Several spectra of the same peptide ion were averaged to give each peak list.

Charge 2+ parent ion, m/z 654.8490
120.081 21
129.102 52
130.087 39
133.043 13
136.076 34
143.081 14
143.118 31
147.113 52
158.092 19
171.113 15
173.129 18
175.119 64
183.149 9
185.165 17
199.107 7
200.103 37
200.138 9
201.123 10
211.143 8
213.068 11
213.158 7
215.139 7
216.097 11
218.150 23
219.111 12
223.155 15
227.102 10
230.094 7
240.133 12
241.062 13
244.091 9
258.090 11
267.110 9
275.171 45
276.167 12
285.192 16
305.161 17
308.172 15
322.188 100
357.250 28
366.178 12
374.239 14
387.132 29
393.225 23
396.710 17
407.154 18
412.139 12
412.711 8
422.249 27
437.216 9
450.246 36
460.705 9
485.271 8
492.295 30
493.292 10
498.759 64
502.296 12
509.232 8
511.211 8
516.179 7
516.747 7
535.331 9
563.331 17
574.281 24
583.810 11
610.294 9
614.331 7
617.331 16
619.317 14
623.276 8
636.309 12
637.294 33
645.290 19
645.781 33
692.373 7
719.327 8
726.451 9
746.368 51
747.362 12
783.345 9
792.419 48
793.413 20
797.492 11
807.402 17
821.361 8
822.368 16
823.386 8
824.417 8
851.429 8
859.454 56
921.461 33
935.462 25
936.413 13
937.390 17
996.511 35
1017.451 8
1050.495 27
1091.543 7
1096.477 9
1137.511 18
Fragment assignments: {"y1 +K": 147.11, "y2 +A": 218.15, "y3 +G": 275.17, "y4 +V": 374.24, "y5 +Q": 502.30, "y6 +D": 617.33, "y7 +E": 746.37, "y8 +I": 859.45, "y9 +H": 996.51, "y9^2": 498.76, "y11^2 +GL": 583.81, "b2 +AA": 143.08, "b3 +G": 200.10, "b5 +LH": 450.25, "b6 +I": 563.33, "b7 +E": 692.37, "b8 +D": 807.40, "b9 +Q": 935.46, "b11 +VG": 1091.54, "y1-H2O": 129.10, "y1-NH3": 130.09, "y2-H2O": 200.14, "y2-NH3": 201.12, "y5-NH3": 485.27, "a5": 422.25, "a6": 535.33, "internal GLH": 308.17, "y7 isotope": 747.36}
Peptide call: AAGLHIEDQVGAK (prob. 0.99)
Modified residues: none; Formula: C56H93N17O19; Calculated monoisotopic mass: 1307.6834 Da; Protein: 2-methylisocitrate lyase (prpB, P77541); Residues: 109-121; Species: Escherichia coli; Order not shown by the fragments: none

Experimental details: The sample derives from Escherichia coli. Spectra were acquired by HCD fragmentation.